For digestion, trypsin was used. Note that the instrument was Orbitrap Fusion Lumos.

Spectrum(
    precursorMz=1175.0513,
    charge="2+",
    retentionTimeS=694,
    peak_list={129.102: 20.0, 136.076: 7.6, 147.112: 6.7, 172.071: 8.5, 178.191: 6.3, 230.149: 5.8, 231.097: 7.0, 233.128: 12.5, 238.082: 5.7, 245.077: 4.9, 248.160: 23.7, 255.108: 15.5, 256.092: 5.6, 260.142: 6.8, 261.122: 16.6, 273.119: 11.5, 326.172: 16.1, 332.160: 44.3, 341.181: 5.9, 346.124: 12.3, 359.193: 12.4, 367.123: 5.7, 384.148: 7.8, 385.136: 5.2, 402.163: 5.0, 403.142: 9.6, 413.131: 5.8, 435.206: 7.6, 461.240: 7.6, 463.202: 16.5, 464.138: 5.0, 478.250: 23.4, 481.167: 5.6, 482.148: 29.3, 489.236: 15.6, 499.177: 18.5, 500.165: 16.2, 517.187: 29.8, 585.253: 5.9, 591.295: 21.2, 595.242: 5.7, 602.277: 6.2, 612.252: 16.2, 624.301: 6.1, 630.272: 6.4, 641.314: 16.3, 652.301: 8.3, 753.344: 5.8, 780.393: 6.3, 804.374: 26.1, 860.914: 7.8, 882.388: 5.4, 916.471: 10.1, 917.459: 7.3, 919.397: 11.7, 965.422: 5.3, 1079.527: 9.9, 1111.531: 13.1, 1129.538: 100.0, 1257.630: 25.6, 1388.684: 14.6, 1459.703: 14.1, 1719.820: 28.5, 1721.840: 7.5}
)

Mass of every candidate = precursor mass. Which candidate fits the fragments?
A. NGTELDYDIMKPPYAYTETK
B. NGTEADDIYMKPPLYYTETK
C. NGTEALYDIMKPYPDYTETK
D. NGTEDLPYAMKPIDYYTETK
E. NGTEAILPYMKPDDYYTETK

D, NGTEDLPYAMKPIDYYTETK.

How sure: very strong
Fragment annotation: y1-H2O = 129.102 | immonium Y = 136.076 | y1 = 147.112 | b2 = 172.071 | y2-H2O = 230.149 | int. TE = 231.097 | int. PY-CO = 233.128 | int. ED = 245.077 | y2 = 248.160 | b3-H2O = 255.108 | b3-NH3 = 256.092 | int. MK = 260.142 | int. PY = 261.122 | b3 = 273.119 | int. DLP = 326.172 | int. PYA = 332.160 | int. TED = 346.124 | y3-H2O = 359.193 | b4-H2O = 384.148 | b4-NH3 = 385.136 | b4 = 402.163 | int. GTED = 403.142 | int. PYAM = 463.202 | y4 = 478.250 | int. DLPY = 489.236 | b5-H2O = 499.177 | b5-NH3 = 500.165 | b5 = 517.187 | int. PYAMK = 591.295 | b11-NH3(2+) = 602.277 | b6-H2O = 612.252 | b6 = 630.272 | y5 = 641.314 | int. PIDYY = 652.301 | int. PIDYYT = 753.344 | y6 = 804.374 | y7 = 919.397 | y9-H2O = 1111.531 | y9 = 1129.538 | y10 = 1257.630 | y11 = 1388.684 | y12 = 1459.703 | y14 = 1719.820